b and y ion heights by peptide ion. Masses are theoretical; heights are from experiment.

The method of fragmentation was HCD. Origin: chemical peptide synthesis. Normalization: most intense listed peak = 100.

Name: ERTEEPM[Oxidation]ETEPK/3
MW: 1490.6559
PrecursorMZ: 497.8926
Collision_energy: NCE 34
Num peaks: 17
147.113 12 y1
244.166 100 y2
286.151 6 b2
323.146 2 b5^2
371.672 7 b6^2
373.208 2 y3
387.199 5 b3
424.197 35 y7^2
445.190 1 b7^2
474.256 16 y4
516.241 39 b4
603.298 31 y5
645.284 96 b5
742.337 2 b6
750.334 13 y6
847.387 6 y7
889.372 2 b7

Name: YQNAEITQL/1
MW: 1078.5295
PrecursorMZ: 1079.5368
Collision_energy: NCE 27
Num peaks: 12
260.160 10 y2
292.129 55 b2
361.208 20 y3
406.172 35 b3
474.292 7 y4
477.209 52 b4
603.335 4 y5
606.252 100 b5
719.336 51 b6
788.415 4 y7
820.384 21 b7
948.442 15 b8

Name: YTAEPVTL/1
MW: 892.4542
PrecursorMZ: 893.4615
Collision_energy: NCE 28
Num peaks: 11
233.150 19 y2
265.118 7 b2
332.218 2 y3
336.155 5 b3
429.271 100 y4
465.198 20 b4
558.313 5 y5
562.251 6 b5
629.350 1 y6
661.319 14 b6
762.367 7 b7

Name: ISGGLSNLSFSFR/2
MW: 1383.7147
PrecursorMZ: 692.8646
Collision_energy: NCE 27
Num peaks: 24
175.119 6 y1
201.123 25 b2
258.145 2 b3
315.166 48 b4
322.187 7 y2
409.219 20 y3
428.250 13 b5
479.243 3 y8^2
515.282 3 b6
535.785 3 y9^2
556.288 21 y4
564.296 2 y10^2
592.807 9 y11^2
629.325 9 b7
636.323 19 y12^2
643.320 75 y5
742.409 6 b8
756.404 29 y6
870.447 39 y7
957.479 100 y8
1070.563 18 y9
1127.584 12 y10
1184.606 43 y11
1271.638 33 y12

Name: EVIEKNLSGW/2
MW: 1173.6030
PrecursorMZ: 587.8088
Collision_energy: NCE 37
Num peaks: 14
205.097 100 y1
229.118 51 b2
262.119 74 y2
342.202 5 b3
349.151 12 y3
462.235 6 y4
471.245 4 b4
576.278 11 y5
599.340 5 b5
704.373 39 y6
713.383 6 b6
826.467 3 b7
833.415 36 y7
946.499 24 y8

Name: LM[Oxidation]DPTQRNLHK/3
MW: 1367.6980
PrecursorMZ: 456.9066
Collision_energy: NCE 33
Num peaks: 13
147.113 17 y1
261.127 6 b2
284.172 14 y2
376.154 5 b3
448.757 4 y7^2
486.732 3 b8^2
497.283 100 y8^2
554.797 31 y9^2
628.314 31 y10^2
795.458 3 y6
896.506 5 y7
972.457 10 b8
993.559 6 y8

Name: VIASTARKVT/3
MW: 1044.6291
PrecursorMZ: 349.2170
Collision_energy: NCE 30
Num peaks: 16
120.066 34 y1
213.160 20 b2
219.134 9 y2
287.687 6 y5^2
338.211 31 y6^2
347.229 5 y3
381.727 70 y7^2
414.259 11 b8^2
417.246 95 y8^2
473.788 13 y9^2
503.330 9 y4
574.367 41 y5
675.415 68 y6
762.447 100 y7
827.510 2 b8
833.484 48 y8

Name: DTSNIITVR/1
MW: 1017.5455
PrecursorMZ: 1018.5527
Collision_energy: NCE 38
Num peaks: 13
175.119 94 y1
217.082 69 b2
274.187 19 y2
304.114 12 b3
375.235 21 y3
418.157 100 b4
488.319 17 y4
531.241 93 b5
601.403 12 y5
644.325 5 b6
715.446 7 y6
802.478 8 y7
903.526 67 y8

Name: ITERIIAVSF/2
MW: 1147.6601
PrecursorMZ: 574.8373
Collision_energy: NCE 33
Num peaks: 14
166.086 92 y1
215.139 3 b2
253.118 94 y2
352.187 2 y3
363.729 2 b6^2
399.248 4 b7^2
500.283 9 b4
613.367 11 b5
726.451 25 b6
797.488 100 b7
896.556 95 b8
934.536 5 y8
983.588 27 b9
1035.583 7 y9

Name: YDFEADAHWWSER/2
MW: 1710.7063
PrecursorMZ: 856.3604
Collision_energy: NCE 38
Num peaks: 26
175.119 50 y1
279.098 100 b2
304.162 9 y2
391.194 42 y3
426.166 17 b3
450.709 17 y6^2
486.228 5 y7^2
543.741 4 y8^2
555.209 6 b4
577.273 73 y4
579.260 10 y9^2
626.246 4 b5
643.781 4 y10^2
717.315 4 y11^2
741.273 3 b6
763.352 91 y5
774.829 2 y12^2
812.310 2 b7
900.411 47 y6
949.369 4 b8
971.448 67 y7
1086.475 36 y8
1157.512 42 y9
1286.555 20 y10
1433.623 9 y11
1548.650 4 y12

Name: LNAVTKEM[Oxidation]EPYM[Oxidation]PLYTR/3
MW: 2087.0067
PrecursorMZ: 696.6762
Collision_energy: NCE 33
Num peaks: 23
175.119 10 y1
228.134 53 b2
276.167 7 y2
299.171 27 b3
325.187 6 y5^2
398.240 3 b4
398.705 2 y6^2
439.230 14 y3
528.763 7 y8^2
552.314 7 y4
649.367 100 y5
756.425 2 b7
795.371 4 y12^2
796.402 17 y6
845.894 9 y13^2
930.947 4 y15^2
959.466 6 y7
987.969 2 y16^2
1032.503 6 b9
1056.518 23 y8
1185.561 5 y9
1332.596 3 y10
1461.639 3 y11

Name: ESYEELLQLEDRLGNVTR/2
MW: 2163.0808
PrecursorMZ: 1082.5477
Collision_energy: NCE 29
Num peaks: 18
175.119 31 y1
276.167 6 y2
546.299 13 y5
638.230 9 b5
650.852 7 y11^2
659.383 21 y6
751.314 18 b6
763.936 35 y13^2
815.485 100 y7
828.457 30 y14^2
864.399 15 b7
930.512 14 y8
944.968 8 b16^2
992.457 11 b8
1018.026 56 y17^2
1105.541 10 b9
1234.584 10 b10
1349.611 18 b11

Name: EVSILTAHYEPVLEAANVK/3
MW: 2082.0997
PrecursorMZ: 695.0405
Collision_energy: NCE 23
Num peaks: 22
147.113 4 y1
229.118 21 b2
316.150 3 b3
372.716 6 y7^2
429.234 3 b4
431.261 8 y4
470.777 40 y9^2
502.298 17 y5
572.288 3 b10^2
631.341 24 y6
685.359 13 y12^2
720.878 15 y13^2
744.425 39 y7
771.402 46 y14^2
791.412 2 b14^2
827.944 68 y15^2
843.493 7 y8
884.486 15 y16^2
928.002 100 y17^2
940.546 25 y9
1143.568 11 b10
1232.652 3 y11

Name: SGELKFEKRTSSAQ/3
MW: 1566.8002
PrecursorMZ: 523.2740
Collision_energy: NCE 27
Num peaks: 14
145.061 10 b2
147.076 54 y1
218.114 6 y2
274.103 12 b3
387.187 2 b4
389.214 4 y7^2
527.270 2 y9^2
591.317 4 y10^2
632.338 2 b11^2
647.859 8 y11^2
675.854 12 b12^2
711.373 100 b13^2
712.381 18 y12^2
740.891 4 y13^2